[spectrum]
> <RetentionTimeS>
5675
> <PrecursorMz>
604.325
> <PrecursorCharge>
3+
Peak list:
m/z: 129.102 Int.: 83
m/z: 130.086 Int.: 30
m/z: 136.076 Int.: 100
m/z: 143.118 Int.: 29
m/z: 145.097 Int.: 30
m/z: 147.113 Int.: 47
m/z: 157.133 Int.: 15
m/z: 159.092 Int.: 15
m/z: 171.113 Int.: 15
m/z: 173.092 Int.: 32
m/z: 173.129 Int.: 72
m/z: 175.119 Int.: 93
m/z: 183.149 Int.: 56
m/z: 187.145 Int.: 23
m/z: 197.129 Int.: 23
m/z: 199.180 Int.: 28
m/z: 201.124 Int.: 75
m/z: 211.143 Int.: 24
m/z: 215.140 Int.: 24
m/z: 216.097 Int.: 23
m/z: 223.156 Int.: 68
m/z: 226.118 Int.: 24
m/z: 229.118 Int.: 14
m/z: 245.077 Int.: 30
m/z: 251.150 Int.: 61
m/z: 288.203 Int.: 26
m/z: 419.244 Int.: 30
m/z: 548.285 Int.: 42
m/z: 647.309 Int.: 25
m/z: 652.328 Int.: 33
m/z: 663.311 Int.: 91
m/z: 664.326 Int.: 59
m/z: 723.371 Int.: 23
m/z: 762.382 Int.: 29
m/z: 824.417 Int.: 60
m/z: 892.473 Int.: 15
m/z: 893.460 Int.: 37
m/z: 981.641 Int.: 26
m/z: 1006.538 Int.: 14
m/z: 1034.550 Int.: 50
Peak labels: 147.113 = y1, 652.328 = y6, 723.371 = y7, 824.417 = y8, 1034.550 = y10, 173.092 = b2, 664.326 = b6, 129.102 = y1-H2O, 130.086 = y1-NH3, 201.124 = y2-NH3, 647.309 = b6-NH3, 145.097 = a2, 136.076 = immonium Y
Ranked matches:
#1 TAYTNILPITAFEASAK [0.90]
Modified residues: none
Molecular formula: C83H131N19O26
Calculated mass: 1809.9513 Da
Explained intensity: 41%
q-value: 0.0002
Observed mass: 1809.953 Da
Residues whose order the peaks leave open: T1-A2, Y3-I6, P8-I9, F12-A16

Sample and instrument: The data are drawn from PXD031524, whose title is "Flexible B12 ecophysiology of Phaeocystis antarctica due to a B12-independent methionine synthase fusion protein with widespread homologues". Material from Phaeocystis antarctica was analysed. enzyme=trypsin. Instrument = Q Exactive.